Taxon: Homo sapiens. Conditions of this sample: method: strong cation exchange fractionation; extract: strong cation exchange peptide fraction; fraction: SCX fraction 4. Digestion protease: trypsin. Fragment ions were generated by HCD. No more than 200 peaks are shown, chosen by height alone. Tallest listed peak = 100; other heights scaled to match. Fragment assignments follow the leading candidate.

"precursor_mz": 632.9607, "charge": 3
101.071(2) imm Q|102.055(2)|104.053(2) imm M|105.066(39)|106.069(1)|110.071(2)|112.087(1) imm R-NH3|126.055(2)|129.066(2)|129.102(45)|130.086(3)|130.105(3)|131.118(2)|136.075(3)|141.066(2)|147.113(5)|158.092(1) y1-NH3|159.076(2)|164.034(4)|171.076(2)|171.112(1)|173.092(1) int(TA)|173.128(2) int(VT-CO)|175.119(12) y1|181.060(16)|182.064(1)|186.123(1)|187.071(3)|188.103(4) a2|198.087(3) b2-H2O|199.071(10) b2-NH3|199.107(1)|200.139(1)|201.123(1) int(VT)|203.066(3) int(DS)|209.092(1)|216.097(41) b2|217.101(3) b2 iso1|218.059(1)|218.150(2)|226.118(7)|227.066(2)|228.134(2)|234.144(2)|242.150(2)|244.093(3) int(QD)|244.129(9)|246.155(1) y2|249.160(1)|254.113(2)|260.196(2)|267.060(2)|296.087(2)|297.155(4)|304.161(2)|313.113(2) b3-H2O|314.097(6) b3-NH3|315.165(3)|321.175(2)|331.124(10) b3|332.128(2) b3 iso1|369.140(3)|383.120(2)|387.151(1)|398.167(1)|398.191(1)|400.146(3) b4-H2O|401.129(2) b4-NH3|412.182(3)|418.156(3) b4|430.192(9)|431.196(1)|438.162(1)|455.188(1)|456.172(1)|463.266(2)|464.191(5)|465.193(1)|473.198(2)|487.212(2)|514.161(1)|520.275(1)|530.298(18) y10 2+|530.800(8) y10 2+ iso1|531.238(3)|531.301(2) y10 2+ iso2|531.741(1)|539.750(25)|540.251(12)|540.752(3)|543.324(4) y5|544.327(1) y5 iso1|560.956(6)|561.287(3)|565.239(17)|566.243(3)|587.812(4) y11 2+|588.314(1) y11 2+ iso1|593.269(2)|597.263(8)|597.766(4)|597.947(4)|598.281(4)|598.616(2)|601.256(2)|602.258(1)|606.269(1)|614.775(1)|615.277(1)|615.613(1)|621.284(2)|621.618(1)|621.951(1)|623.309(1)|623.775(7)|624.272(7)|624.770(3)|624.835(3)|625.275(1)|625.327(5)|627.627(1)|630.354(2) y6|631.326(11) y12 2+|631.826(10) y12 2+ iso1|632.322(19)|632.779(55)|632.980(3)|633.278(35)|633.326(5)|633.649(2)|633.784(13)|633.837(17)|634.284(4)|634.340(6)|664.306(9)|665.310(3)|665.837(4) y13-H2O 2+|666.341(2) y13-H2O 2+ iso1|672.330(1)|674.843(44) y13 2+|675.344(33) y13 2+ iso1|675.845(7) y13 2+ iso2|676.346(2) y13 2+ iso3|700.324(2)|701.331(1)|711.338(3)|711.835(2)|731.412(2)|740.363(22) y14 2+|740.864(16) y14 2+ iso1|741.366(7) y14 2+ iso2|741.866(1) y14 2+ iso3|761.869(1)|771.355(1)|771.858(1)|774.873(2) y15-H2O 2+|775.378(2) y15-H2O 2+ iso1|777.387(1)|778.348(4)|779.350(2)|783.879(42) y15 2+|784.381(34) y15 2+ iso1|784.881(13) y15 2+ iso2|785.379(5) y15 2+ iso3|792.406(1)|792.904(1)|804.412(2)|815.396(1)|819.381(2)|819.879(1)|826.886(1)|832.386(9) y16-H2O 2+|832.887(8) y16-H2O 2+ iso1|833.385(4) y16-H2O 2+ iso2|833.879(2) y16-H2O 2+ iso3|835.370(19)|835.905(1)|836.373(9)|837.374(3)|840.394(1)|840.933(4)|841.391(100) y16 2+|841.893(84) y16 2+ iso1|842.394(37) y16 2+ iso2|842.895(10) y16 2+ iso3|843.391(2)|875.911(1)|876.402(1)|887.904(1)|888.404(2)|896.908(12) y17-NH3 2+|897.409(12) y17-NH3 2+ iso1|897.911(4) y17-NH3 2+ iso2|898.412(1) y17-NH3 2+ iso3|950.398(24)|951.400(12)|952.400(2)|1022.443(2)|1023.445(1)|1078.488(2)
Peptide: SQDSMSSDTARTSPVTAR, probability 0.99
Elemental formula: C73H125N25O32S
Monoisotopic mass: 1895.8643 Da
Share of listed intensity explained: 52%
Backbone bonds with an ion: 11 of 17
Protein's organism: Homo sapiens
Neutral mass: 1895.860 Da
Order not fixed by the main ion series: S1-Q2, T9-T12, P14-T16